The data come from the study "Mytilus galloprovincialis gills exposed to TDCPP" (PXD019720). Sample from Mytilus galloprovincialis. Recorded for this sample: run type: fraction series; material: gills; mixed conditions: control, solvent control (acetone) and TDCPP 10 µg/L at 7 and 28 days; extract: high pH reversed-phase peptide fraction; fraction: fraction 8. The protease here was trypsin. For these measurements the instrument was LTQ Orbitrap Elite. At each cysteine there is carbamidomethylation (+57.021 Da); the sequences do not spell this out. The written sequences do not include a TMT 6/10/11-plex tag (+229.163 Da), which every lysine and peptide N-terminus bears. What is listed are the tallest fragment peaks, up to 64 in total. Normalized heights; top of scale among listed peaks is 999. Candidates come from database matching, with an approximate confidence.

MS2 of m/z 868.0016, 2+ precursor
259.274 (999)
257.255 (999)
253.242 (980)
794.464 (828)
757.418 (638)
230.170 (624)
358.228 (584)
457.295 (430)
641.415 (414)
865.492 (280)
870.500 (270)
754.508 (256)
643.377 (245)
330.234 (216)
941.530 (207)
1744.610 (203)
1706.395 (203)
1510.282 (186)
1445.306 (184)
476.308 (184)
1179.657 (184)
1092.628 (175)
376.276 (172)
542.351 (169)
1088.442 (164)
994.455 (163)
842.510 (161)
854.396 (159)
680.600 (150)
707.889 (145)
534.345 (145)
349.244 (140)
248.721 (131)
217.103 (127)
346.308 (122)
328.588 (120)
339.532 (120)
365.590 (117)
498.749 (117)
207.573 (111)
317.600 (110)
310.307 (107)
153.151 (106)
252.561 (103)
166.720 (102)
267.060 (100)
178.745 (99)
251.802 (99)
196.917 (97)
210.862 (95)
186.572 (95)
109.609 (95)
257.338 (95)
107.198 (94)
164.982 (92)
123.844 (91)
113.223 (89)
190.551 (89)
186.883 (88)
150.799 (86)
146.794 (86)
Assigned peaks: 376.276 y1, 534.345 y3, 794.464 y5, 865.492 y6, 1092.628 y8, 358.228 b1, 457.295 b2, 643.377 b3, 757.418 b4, 870.500 b5, 941.530 b6, 330.234 a1, 842.510 a5, 230.170 tag ion
Interpretation: QVWNLAPYGTK
ID confidence: 99%
Other possibilities: none
Monoisotopic mass: 1733.9870 Da
Explained intensity: 36%
From protein: Signal transducer and activator of transcription 5B (MGAL_10B093535, A0A8B6BH13)
Residues: 51-61
Species: Mytilus galloprovincialis
Observed mass: 1733.989 Da